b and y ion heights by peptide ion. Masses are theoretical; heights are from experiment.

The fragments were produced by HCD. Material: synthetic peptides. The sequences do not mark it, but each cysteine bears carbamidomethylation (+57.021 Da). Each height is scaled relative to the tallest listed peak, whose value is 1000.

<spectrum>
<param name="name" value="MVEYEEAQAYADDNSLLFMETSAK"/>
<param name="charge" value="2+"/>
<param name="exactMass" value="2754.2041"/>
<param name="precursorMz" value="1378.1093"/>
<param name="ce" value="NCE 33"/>
<peaks>
<pt x="147.113" y="266" label="y1"/>
<pt x="231.116" y="671" label="b2"/>
<pt x="360.159" y="1000" label="b3"/>
<pt x="406.230" y="902" label="y4"/>
<pt x="523.222" y="507" label="b4"/>
<pt x="535.272" y="719" label="y5"/>
<pt x="666.313" y="778" label="y6"/>
<pt x="813.381" y="779" label="y7"/>
<pt x="926.465" y="893" label="y8"/>
<pt x="1051.440" y="328" label="b9"/>
<pt x="1126.581" y="334" label="y10"/>
<pt x="1470.678" y="446" label="y13"/>
<pt x="1541.715" y="476" label="y14"/>
<pt x="1775.816" y="312" label="y16"/>
</peaks>
</spectrum>

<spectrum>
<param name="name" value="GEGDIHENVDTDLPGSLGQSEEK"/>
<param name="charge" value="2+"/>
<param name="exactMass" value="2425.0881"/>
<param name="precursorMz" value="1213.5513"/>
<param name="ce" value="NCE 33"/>
<peaks>
<pt x="187.071" y="136" label="b2"/>
<pt x="276.155" y="216" label="y2"/>
<pt x="492.230" y="369" label="y4"/>
<pt x="609.263" y="410" label="b6"/>
<pt x="677.310" y="197" label="y6"/>
<pt x="738.305" y="134" label="b7"/>
<pt x="852.348" y="192" label="b8"/>
<pt x="951.417" y="178" label="b9"/>
<pt x="1031.500" y="1000" label="y10"/>
<pt x="1066.444" y="137" label="b10"/>
<pt x="1144.584" y="165" label="y11"/>
<pt x="1282.518" y="177" label="b12"/>
<pt x="1395.602" y="158" label="b13"/>
</peaks>
</spectrum>

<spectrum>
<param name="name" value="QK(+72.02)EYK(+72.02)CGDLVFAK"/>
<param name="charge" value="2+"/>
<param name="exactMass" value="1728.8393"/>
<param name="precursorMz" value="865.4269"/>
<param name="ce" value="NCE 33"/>
<peaks>
<pt x="147.113" y="551" label="y1"/>
<pt x="218.150" y="708" label="y2"/>
<pt x="329.182" y="428" label="b2"/>
<pt x="365.218" y="1000" label="y3"/>
<pt x="458.225" y="189" label="b3"/>
<pt x="464.287" y="300" label="y4"/>
<pt x="577.371" y="280" label="y5"/>
<pt x="621.288" y="98" label="b4"/>
<pt x="692.398" y="96" label="y6"/>
<pt x="749.419" y="399" label="y7"/>
<pt x="821.404" y="68" label="b5"/>
<pt x="1038.456" y="41" label="b7"/>
</peaks>
</spectrum>

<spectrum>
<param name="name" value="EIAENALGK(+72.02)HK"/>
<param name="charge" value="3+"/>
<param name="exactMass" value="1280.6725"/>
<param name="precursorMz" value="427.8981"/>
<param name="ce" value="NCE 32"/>
<peaks>
<pt x="142.589" y="1" label="y2^2+"/>
<pt x="147.113" y="241" label="y1"/>
<pt x="242.648" y="6" label="y3^2+"/>
<pt x="243.134" y="69" label="b2"/>
<pt x="271.158" y="80" label="y4^2+"/>
<pt x="284.172" y="339" label="y2"/>
<pt x="314.171" y="22" label="b3"/>
<pt x="327.700" y="134" label="y5^2+"/>
<pt x="363.219" y="220" label="y6^2+"/>
<pt x="420.240" y="651" label="y7^2+"/>
<pt x="443.214" y="12" label="b4"/>
<pt x="484.288" y="106" label="y3"/>
<pt x="484.762" y="442" label="y8^2+"/>
<pt x="499.761" y="3" label="b9^2+"/>
<pt x="520.280" y="953" label="y9^2+"/>
<pt x="541.309" y="1000" label="y4"/>
<pt x="557.257" y="13" label="b5"/>
<pt x="576.822" y="17" label="y10^2+"/>
<pt x="628.294" y="28" label="b6"/>
<pt x="654.393" y="659" label="y5"/>
<pt x="725.430" y="305" label="y6"/>
<pt x="741.378" y="8" label="b7"/>
<pt x="798.399" y="1" label="b8"/>
<pt x="839.473" y="276" label="y7"/>
<pt x="968.516" y="4" label="y8"/>
<pt x="1039.553" y="1" label="y9"/>
</peaks>
</spectrum>